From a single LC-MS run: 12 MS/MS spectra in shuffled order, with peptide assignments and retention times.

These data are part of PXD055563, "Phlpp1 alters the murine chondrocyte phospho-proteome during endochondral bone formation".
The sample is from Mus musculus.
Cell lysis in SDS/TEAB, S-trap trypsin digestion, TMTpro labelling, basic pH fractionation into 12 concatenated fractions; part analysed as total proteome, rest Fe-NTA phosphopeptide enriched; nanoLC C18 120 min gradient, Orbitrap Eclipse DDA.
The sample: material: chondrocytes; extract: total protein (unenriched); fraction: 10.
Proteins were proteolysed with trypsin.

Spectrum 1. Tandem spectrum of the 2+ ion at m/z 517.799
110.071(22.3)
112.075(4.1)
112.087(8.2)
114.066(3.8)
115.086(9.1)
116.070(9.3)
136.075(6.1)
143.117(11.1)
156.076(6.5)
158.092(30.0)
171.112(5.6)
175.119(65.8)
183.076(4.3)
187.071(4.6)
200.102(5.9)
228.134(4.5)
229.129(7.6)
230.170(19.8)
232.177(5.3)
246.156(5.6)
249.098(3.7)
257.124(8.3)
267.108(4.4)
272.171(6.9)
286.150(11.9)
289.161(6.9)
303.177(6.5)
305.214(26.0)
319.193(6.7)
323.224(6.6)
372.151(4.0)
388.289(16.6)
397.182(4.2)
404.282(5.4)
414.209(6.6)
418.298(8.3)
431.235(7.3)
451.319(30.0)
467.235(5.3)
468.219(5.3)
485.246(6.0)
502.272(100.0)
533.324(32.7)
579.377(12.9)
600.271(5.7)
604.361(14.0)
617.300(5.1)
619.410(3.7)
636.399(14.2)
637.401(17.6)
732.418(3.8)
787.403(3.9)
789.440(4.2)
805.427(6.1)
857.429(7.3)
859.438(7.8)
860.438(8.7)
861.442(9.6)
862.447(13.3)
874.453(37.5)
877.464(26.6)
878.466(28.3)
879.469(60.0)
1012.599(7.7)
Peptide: (tmtpro)-LDAQGAR (0.99)
Peak annotations: 112.087 [immonium R-NH3], 158.092 [y1-NH3], 175.119 [y1], 229.129 [y2-NH3], 246.156 [y2], 257.124 [internal-AQG], 286.150 [y3-NH3], 303.177 [y3], 305.214 [intact tag], 372.151 [internal-DAQG], 414.209 [y4-NH3], 418.298 [b1], 431.235 [y4], 485.246 [y5-NH3], 502.272 [y5], 533.324 [b2], 600.271 [y6-NH3], 604.361 [b3], 617.300 [y6], 732.418 [b4], 789.440 [b5]
Retention time: 35.9 min

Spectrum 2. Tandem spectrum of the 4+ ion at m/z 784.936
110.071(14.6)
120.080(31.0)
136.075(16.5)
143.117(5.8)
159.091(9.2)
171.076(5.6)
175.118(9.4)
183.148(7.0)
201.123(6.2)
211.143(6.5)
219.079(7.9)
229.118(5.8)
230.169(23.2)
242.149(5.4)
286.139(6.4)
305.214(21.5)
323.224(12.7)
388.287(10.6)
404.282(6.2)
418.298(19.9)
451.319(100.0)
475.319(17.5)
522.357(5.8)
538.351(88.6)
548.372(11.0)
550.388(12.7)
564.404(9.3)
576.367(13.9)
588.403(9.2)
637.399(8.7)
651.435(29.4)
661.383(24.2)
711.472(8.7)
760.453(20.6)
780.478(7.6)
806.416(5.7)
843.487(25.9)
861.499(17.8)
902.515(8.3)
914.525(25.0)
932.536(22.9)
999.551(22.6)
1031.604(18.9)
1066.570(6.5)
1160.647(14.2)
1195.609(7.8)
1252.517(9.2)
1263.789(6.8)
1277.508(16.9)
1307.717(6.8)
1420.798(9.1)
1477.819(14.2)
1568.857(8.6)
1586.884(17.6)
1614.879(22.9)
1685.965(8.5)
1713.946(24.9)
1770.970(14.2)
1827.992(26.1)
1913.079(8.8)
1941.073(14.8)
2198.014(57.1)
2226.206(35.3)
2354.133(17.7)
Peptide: (tmtpro)-LGADVTAVEFLGHVGGIGIDMEISK(tmtpro) (0.99)
Peak annotations: 110.071 [immonium H], 120.080 [immonium F], 201.123 [internal-VT], 229.118 [internal-VE], 286.139 [internal-ADV], 305.214 [intact tag], 418.298 [b1], 451.319 [y1], 475.319 [b2], 538.351 [y2], 651.435 [y3], 661.383 [b4], 760.453 [b5], 780.478 [y4], 843.487 [b6-H2O], 861.499 [b6], 914.525 [b7-H2O], 932.536 [b7], 999.551 [b18++], 1031.604 [b8], 1160.647 [b9], 1307.717 [b10], 1420.798 [b11], 1477.819 [b12], 1568.857 [parent++], 1586.884 [a13], 1614.879 [b13], 1713.946 [b14], 1770.970 [b15], 1827.992 [b16], 1913.079 [a17], 1941.073 [b17], 2226.206 [b20]
Retention time: 125.4 min

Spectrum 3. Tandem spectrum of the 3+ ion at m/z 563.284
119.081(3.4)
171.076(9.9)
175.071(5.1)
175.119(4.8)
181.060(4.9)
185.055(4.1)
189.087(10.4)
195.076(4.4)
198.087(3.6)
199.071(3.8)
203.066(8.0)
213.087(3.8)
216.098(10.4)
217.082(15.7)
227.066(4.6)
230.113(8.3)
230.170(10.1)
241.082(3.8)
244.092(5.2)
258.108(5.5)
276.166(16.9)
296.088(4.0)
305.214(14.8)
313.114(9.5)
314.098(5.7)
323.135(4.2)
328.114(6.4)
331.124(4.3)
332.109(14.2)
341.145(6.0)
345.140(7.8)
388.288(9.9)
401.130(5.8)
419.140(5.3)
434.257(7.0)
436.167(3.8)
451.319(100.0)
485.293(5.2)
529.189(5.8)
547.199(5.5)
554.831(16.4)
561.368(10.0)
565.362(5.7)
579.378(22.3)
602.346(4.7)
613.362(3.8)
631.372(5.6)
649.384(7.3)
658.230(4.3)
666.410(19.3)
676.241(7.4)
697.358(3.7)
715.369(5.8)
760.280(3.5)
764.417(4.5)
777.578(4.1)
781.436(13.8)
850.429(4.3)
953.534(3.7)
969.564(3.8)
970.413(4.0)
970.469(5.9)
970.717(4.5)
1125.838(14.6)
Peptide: (tmtpro)-EHSGM(ox)NM(ox)NK(tmtpro) (0.95)
Peak annotations: 305.214 [intact tag], 434.257 [b1], 451.319 [y1], 565.362 [y2], 697.358 [b4-H2O], 715.369 [b4]
Retention time: 20.7 min

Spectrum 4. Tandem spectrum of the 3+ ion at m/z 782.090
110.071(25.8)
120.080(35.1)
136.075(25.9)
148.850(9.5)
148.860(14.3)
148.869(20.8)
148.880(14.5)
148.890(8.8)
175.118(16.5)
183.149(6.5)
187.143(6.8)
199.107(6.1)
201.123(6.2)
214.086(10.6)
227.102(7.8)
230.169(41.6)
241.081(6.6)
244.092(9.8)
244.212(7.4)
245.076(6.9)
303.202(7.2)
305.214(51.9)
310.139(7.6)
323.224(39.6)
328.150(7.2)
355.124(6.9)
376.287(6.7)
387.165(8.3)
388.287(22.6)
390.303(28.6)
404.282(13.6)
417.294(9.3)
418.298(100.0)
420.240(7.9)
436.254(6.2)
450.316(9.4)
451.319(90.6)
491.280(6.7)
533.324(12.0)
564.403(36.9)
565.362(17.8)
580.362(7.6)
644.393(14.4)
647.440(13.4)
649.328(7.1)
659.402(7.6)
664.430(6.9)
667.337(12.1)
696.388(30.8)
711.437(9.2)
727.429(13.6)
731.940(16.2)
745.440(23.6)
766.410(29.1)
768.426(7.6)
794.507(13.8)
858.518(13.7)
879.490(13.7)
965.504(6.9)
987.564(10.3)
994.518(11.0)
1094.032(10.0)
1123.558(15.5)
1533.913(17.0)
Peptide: (tmtpro)-MGSSVIDEISVEEVNK(tmtpro) (0.99)
Peak annotations: 305.214 [intact tag], 436.254 [b1], 451.319 [y1], 565.362 [y2], 649.328 [b4-H2O], 664.430 [y3], 667.337 [b4], 766.410 [b5], 879.490 [b6], 994.518 [b7], 1123.558 [b8]
Retention time: 99.8 min

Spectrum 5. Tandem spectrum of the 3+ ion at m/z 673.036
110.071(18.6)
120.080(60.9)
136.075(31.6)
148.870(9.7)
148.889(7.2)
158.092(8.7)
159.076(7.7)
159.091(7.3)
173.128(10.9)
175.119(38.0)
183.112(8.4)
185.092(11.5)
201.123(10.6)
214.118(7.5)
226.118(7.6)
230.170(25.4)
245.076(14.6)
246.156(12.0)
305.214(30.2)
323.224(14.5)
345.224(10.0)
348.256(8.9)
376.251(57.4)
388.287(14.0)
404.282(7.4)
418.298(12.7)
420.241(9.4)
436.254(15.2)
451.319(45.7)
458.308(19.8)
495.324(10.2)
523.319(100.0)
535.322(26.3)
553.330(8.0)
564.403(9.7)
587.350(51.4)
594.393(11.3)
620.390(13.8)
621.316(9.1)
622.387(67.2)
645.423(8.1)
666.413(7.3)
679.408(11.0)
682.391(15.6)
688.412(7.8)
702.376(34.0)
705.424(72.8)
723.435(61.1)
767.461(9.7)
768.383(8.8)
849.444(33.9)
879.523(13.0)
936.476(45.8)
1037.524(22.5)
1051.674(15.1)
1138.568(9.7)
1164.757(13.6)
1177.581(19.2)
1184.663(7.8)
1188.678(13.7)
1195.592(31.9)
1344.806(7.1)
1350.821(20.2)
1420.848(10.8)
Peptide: (tmtpro)-AFVTVGTTSFDELVAR (0.99)
Peak annotations: 120.080 [immonium F], 158.092 [y1-NH3], 159.076 [internal-GT], 173.128 [internal-VT-CO], 175.119 [y1], 183.112 [internal-VT-H2O], 201.123 [internal-VT], 245.076 [internal-DE], 246.156 [y2], 305.214 [intact tag], 345.224 [y3], 348.256 [a1], 376.251 [b1], 458.308 [y4], 495.324 [a2], 523.319 [b2], 587.350 [y5], 594.393 [a3], 622.387 [b3], 702.376 [y6], 705.424 [b4-H2O], 723.435 [b4], 849.444 [y7], 879.523 [b6], 936.476 [y8], 1037.524 [y9], 1138.568 [y10], 1177.581 [y11-H2O], 1195.592 [y11]
Retention time: 109.9 min

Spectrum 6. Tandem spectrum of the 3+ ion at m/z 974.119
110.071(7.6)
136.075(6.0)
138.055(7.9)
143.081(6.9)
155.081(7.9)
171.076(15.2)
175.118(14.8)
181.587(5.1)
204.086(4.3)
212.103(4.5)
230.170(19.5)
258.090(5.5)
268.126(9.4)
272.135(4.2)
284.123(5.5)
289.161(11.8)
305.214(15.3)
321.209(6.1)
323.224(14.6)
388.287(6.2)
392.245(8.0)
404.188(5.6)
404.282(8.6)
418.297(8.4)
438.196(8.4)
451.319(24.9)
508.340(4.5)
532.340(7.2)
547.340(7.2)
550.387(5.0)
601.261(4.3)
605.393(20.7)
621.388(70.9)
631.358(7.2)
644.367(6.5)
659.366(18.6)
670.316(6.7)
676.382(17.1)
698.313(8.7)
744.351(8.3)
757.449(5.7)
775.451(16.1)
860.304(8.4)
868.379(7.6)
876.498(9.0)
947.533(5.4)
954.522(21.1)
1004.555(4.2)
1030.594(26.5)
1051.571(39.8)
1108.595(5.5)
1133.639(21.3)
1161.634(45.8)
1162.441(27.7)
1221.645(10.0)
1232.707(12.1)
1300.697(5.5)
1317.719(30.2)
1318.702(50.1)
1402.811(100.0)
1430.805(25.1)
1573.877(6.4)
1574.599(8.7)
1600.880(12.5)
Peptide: (tmtpro)-LEEVTAGTQLGPEEPC(cam)EQEDDNR (0.99)
Peak annotations: 175.118 [y1], 272.135 [y2-NH3], 289.161 [y2], 305.214 [intact tag], 404.188 [y3], 418.297 [b1], 547.340 [b2], 676.382 [b3], 775.451 [b4], 876.498 [b5], 947.533 [b6], 1004.555 [b7], 1162.441 [y9], 1574.599 [y13]
Retention time: 77.6 min

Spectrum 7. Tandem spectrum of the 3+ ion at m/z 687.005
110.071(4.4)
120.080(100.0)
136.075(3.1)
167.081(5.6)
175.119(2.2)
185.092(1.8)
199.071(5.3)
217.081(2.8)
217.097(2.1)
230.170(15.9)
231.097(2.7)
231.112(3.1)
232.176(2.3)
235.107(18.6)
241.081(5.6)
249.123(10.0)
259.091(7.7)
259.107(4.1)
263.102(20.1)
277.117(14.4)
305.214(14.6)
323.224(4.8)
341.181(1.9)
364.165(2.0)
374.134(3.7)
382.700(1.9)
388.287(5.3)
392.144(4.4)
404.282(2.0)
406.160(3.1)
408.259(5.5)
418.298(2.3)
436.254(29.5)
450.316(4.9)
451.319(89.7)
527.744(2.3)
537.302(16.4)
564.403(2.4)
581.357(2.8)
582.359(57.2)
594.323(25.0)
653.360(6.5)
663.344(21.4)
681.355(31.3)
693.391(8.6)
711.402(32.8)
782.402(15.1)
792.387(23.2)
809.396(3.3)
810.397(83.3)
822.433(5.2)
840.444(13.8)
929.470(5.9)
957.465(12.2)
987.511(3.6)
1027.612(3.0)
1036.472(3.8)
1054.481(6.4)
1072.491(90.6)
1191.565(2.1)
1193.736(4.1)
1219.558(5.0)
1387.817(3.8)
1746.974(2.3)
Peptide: (tmtpro)-MTGSEFDFEEMK(tmtpro) (0.99)
Peak annotations: 120.080 [immonium F], 199.071 [internal-SE-H2O], 217.081 [internal-SE], 231.097 [internal-EE-CO], 235.107 [internal-FD-CO], 241.081 [internal-EE-H2O], 249.123 [internal-EF-CO], 259.091 [internal-EE], 259.107 [internal-EF-H2O], 263.102 [internal-FD], 277.117 [internal-EF], 305.214 [intact tag], 374.134 [internal-EFD-H2O], 392.144 [internal-EFD], 406.160 [internal-FEE], 408.259 [a1], 436.254 [b1], 451.319 [y1], 537.302 [b2], 582.359 [y2], 594.323 [b3], 653.360 [a4], 663.344 [b4-H2O], 681.355 [b4], 693.391 [y3-H2O], 711.402 [y3], 782.402 [a5], 792.387 [b5-H2O], 810.397 [b5], 822.433 [y4-H2O], 840.444 [y4], 929.470 [a6], 957.465 [b6], 987.511 [y5], 1054.481 [b7-H2O], 1072.491 [b7], 1191.565 [a8], 1219.558 [b8]
Retention time: 96.2 min

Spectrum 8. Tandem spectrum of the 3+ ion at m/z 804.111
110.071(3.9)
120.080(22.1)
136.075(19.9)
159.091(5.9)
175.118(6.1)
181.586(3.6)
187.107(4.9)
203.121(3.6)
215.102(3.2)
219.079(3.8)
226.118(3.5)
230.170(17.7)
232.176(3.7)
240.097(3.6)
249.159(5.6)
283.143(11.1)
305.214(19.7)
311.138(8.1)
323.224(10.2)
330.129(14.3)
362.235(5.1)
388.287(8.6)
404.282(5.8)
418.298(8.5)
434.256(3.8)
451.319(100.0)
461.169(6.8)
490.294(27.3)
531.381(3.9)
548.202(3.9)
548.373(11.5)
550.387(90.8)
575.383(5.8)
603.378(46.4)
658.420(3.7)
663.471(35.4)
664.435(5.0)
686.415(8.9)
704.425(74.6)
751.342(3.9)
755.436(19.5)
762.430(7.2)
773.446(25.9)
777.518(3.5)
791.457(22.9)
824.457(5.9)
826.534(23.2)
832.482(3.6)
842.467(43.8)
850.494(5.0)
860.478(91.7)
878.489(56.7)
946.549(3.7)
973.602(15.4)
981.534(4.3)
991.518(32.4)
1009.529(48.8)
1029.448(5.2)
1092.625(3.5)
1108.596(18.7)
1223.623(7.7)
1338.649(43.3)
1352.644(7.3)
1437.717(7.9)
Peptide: (tmtpro)-GQLTSSMVDDVFYIVK(tmtpro) (0.99)
Peak annotations: 120.080 [immonium F], 136.075 [immonium Y], 187.107 [internal-VD-CO], 215.102 [internal-VD], 219.079 [internal-SM], 283.143 [internal-FY-CO], 305.214 [intact tag], 311.138 [internal-FY], 330.129 [internal-VDD], 362.235 [b1], 451.319 [y1], 461.169 [internal-MVDD], 490.294 [b2], 550.387 [y2], 575.383 [a3], 603.378 [b3], 663.471 [y3], 686.415 [b4-H2O], 704.425 [b4], 773.446 [b5-H2O], 791.457 [b5], 826.534 [y4], 850.494 [a6], 860.478 [b6-H2O], 878.489 [b6], 973.602 [y5], 981.534 [a7], 991.518 [b7-H2O], 1009.529 [b7], 1108.596 [b8], 1223.623 [b9], 1338.649 [b10], 1437.717 [b11]
Retention time: 122.5 min

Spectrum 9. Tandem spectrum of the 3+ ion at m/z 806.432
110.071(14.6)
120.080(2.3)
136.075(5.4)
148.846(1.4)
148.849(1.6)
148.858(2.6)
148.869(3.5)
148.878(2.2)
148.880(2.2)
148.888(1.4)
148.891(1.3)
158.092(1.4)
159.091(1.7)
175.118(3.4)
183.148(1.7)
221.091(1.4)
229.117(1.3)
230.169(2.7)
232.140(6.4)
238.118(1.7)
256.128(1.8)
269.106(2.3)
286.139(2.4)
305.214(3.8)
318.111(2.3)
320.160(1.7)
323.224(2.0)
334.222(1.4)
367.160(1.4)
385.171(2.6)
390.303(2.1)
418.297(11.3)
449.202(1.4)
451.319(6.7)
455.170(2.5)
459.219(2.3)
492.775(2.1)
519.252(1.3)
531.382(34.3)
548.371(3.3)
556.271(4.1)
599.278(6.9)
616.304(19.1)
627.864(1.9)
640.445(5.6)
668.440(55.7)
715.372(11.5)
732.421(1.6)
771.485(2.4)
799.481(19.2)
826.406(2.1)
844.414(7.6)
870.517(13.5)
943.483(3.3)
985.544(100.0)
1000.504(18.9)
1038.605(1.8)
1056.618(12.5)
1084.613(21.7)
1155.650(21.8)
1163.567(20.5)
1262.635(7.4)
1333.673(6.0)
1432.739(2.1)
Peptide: (tmtpro)-LLHMADVAVYGVEVPGTEGR (0.99)
Peak annotations: 110.071 [immonium H], 136.075 [immonium Y], 158.092 [y1-NH3], 175.118 [y1], 221.091 [internal-YG], 229.117 [internal-VE], 232.140 [y2], 238.118 [internal-PGT-H2O], 256.128 [internal-PGT], 269.106 [internal-HM], 286.139 [internal-ADV], 305.214 [intact tag], 318.111 [internal-MAD], 320.160 [internal-VYG], 385.171 [internal-PGTE], 390.303 [a1], 418.297 [b1], 449.202 [internal-YGVE], 455.170 [internal-HMAD], 519.252 [y5], 531.382 [b2], 599.278 [y6-NH3], 616.304 [y6], 627.864 [b9++], 640.445 [a3], 668.440 [b3], 715.372 [y7], 771.485 [a4], 799.481 [b4], 826.406 [y8-H2O], 844.414 [y8], 870.517 [b5], 943.483 [y9], 985.544 [b6], 1000.504 [y10], 1056.618 [a7], 1084.613 [b7], 1155.650 [b8], 1163.567 [y11], 1262.635 [y12], 1333.673 [y13], 1432.739 [y14]
Retention time: 104.5 min

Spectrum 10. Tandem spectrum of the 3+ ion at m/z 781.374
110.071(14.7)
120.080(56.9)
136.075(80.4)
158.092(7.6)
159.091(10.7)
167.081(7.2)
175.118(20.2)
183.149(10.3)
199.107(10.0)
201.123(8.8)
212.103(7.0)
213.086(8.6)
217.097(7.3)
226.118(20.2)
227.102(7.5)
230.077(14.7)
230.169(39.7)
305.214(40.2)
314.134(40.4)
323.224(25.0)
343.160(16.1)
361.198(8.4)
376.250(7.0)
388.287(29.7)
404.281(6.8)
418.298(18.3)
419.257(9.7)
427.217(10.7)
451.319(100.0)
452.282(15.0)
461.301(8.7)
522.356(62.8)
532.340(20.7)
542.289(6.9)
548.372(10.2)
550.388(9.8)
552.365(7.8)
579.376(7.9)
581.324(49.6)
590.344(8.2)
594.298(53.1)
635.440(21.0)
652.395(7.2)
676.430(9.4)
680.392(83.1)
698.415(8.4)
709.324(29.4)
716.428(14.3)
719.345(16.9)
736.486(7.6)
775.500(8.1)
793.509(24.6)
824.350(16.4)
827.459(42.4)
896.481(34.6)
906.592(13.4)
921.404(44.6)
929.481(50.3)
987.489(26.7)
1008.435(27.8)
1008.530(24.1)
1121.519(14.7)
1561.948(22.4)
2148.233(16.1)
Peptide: (tmtpro)-FEVFC(cam)YALSPDDGTNFR (0.99)
Peak annotations: 120.080 [immonium F], 136.075 [immonium Y], 158.092 [y1-NH3], 175.118 [y1], 305.214 [intact tag], 452.282 [b1], 581.324 [b2], 594.298 [y5], 652.395 [a3], 680.392 [b3], 709.324 [y6], 824.350 [y7], 827.459 [b4], 921.404 [y8], 987.489 [b5], 1008.435 [y9], 1121.519 [y10]
Retention time: 112.6 min

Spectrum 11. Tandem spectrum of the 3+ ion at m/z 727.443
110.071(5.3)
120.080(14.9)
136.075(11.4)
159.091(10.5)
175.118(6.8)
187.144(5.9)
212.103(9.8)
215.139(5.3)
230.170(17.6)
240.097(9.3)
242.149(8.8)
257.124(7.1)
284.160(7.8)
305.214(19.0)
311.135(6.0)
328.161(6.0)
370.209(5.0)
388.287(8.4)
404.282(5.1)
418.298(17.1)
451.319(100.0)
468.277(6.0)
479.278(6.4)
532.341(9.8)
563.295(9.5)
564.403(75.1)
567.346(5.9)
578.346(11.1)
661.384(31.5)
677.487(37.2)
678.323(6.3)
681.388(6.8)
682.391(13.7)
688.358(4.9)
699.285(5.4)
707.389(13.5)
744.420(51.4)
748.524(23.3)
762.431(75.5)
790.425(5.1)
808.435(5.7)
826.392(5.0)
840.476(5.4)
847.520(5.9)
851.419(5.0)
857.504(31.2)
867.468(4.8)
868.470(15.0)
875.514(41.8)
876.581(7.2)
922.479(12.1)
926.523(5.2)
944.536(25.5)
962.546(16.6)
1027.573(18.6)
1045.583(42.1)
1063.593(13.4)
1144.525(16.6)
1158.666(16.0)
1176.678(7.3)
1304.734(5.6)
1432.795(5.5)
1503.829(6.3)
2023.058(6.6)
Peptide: (tmtpro)-LNETISTLQQAILK(tmtpro) (0.99)
Peak annotations: 187.144 [internal-TI-CO], 215.139 [internal-TI], 242.149 [internal-LQ], 257.124 [internal-QQ], 305.214 [intact tag], 328.161 [internal-QQA], 370.209 [internal-LQQ], 418.298 [b1], 451.319 [y1], 532.341 [b2], 564.403 [y2], 661.384 [b3], 677.487 [y3], 744.420 [b4-H2O], 748.524 [y4], 762.431 [b4], 847.520 [a5], 857.504 [b5-H2O], 875.514 [b5], 876.581 [y5], 944.536 [b6-H2O], 962.546 [b6], 1045.583 [b7-H2O], 1063.593 [b7], 1158.666 [b8-H2O], 1176.678 [b8], 1304.734 [b9], 1432.795 [b10], 1503.829 [b11]
Retention time: 119.2 min

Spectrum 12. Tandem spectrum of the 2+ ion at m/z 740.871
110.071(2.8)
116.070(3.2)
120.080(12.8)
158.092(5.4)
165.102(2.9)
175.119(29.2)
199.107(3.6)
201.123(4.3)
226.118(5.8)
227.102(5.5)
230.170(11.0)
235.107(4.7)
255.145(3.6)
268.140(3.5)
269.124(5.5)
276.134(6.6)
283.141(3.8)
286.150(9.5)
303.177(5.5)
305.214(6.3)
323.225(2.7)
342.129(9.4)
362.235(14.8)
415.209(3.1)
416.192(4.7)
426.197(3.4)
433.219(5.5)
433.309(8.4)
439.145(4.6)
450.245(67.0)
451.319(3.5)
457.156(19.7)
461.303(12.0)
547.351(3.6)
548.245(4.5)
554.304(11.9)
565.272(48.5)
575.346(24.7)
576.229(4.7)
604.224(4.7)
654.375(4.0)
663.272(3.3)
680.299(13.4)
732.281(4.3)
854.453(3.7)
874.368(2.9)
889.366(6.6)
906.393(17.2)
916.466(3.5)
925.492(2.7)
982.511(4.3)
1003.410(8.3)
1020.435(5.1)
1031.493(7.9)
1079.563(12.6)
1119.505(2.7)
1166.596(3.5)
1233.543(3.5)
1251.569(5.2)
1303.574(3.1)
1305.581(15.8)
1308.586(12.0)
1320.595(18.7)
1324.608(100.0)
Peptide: (tmtpro)-GVNPEDDFQR (0.99)
Peak annotations: 120.080 [immonium F], 158.092 [y1-NH3], 175.119 [y1], 199.107 [internal-PE-CO], 227.102 [internal-PE], 276.134 [internal-FQ], 286.150 [y2-NH3], 303.177 [y2], 305.214 [intact tag], 342.129 [internal-PED], 362.235 [b1], 433.219 [y3-NH3], 433.309 [a2], 450.245 [y3], 457.156 [internal-PEDD], 461.303 [b2], 547.351 [a3], 548.245 [y4-NH3], 565.272 [y4], 575.346 [b3], 604.224 [internal-PEDDF], 663.272 [y5-NH3], 680.299 [y5], 732.281 [internal-PEDDFQ], 889.366 [y7-NH3], 906.393 [y7], 916.466 [b6], 1003.410 [y8-NH3], 1020.435 [y8], 1031.493 [b7], 1119.505 [y9]
Retention time: 55.1 min